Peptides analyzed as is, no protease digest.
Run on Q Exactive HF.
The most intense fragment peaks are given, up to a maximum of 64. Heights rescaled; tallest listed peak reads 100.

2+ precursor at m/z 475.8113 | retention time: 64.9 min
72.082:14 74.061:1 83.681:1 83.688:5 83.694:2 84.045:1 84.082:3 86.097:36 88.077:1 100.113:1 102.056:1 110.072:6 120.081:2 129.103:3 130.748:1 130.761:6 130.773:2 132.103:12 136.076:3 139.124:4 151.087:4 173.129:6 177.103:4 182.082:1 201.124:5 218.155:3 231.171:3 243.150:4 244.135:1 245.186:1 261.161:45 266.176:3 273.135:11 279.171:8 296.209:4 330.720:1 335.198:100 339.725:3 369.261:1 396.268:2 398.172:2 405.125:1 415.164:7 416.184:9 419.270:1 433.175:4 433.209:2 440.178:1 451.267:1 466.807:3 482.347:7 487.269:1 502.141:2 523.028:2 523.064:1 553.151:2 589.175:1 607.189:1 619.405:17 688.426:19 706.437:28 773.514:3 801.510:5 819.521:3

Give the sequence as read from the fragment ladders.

From precursor m/z 475.8113 and charge 2+, the neutral mass comes to 949.608 Da.

b series, N-terminal residue first, counted from a proton (1.007):
b? 369.261: +368.254 = an unread stretch
b? 482.347: +113.086 = L/I
b? 619.405: +137.058 = H
b? 706.437: +87.032 = S
b? 819.521: +113.084 = L/I
Last b ion to whole peptide (MH+, less water): 113.08 = L/I

Result: [gap 368.254]LHSLL, incomplete where a mass is shown. L = Leu or Ile.

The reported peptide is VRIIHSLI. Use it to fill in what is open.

368.254 = VRI (calculated 368.254)
Calculated mass 949.607 Da; observed 949.608 Da.

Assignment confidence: very high, 98%
Ions assigned: Imm-V 72.082, Imm-L/I 86.097, Imm-H 110.072, y1+ 132.103, y2+ 245.186, b3+ 369.261, y4-H2O+ 451.267, p-H2O++ 466.807, b4+ 482.347, b5+ 619.405, b6-H2O+ 688.426, b6+ 706.437, b7-H2O+ 801.510, b7+ 819.521